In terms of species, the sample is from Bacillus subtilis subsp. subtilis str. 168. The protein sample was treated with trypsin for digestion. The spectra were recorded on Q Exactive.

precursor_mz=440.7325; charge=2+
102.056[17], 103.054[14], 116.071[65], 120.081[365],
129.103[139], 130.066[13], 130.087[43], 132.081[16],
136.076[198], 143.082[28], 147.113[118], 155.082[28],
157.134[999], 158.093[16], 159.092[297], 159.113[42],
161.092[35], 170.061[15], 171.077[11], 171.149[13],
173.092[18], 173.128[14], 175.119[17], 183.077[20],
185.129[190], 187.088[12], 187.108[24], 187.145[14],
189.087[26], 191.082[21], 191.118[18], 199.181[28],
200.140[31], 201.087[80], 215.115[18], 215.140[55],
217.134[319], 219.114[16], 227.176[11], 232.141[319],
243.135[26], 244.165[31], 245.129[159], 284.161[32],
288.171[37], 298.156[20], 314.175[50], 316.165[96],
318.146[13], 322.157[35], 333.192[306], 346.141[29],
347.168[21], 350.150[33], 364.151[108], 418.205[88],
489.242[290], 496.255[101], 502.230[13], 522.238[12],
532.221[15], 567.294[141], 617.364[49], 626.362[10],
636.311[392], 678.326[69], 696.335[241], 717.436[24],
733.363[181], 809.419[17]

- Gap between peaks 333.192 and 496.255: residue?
  The interval measures 163.063 and matches tyrosine (Y), residue mass 163.063.

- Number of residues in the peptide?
  7 residues.

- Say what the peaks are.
  * 102.056 = imm. E
* 129.103 = y1-18
* 130.087 = y1-17
* 136.076 = imm. Y
* 147.113 = y1
* 157.134 = a2
* 159.092 = imm. W
* 173.092 = int. EA-28
* 183.077 = int. EA-18
* 185.129 = b2
* 201.087 = int. EA
* 215.140 = int. LE-28
* 243.135 = int. LE
* 314.175 = b3
* 316.165 = y2-17
* 322.157 = int. YW-28
* 333.192 = y2
* 346.141 = int. EAY-18
* 350.150 = int. YW
* 364.151 = int. EAY
* 496.255 = y3
* 567.294 = y4
* 678.326 = y5-18
* 696.335 = y5
* 809.419 = y6

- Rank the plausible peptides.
  ALEAYWK (0.99)

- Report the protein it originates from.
  5-methyltetrahydropteroyltriglutamate--homocysteine methyltransferase (metE, P80877), residues 23 to 29.

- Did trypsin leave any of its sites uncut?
  Missed cleavages: none.

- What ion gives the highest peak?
  The identity of the m/z 157.134 peak is a2: the first 2 residues (AL), charge 1+, minus CO.